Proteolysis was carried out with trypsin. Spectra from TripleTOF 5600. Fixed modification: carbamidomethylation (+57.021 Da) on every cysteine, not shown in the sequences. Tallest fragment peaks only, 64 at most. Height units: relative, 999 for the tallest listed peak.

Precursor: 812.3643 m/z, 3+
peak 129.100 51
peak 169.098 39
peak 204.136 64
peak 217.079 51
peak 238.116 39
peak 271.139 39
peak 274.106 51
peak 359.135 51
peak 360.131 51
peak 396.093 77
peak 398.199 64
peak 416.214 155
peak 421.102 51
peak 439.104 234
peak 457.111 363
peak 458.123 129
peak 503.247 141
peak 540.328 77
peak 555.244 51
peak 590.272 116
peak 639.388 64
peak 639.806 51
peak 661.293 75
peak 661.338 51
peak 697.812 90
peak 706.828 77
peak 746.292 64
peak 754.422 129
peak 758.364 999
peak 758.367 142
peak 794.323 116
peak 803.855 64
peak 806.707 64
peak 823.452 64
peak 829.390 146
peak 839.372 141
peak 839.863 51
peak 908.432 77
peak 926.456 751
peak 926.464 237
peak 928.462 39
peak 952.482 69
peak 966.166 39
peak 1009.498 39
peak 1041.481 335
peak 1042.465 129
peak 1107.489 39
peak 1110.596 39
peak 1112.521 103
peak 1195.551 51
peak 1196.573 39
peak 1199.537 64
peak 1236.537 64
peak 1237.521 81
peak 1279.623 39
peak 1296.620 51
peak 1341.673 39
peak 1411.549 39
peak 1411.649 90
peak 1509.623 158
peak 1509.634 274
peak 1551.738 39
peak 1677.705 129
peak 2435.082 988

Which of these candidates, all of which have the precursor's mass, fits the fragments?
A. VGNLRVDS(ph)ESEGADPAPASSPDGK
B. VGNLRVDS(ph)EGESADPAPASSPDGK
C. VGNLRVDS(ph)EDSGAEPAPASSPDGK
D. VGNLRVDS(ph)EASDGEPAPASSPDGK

B, sequence VGNLRVDS(ph)EGESADPAPASSPDGK.

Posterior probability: 0.99
Peaks accounted for: prec = 2435.082, y(10) = 926.456, y(11) = 1041.481, b(14) = 1509.623, y(4) = 416.214, y(9) = 829.390, y(8) = 758.367, y(5) = 503.247, b(16)(2+) = 839.372, b(7) = 754.422, b(16) = 1677.705, y(6) = 590.272, y(12) = 1112.521, b(14)-H3PO4 = 1411.649, b(13)(2+) = 697.812, b(5) = 540.328, y(10)-H2O = 908.432, b(9)-H3PO4 = 952.482, b(11) = 1236.537, y(2) = 204.136, y(4)-H2O = 398.199, b(6) = 639.388, b(15)(2+) = 803.855, b(8)-H3PO4 = 823.452, y(13) = 1199.537, int(PASSPD) = 555.244, a(2) = 129.100, b(13)-H3PO4 = 1296.620, b(10)-H3PO4 = 1009.498, int(PA) = 169.098, b(3) = 271.139, b(10) = 1107.489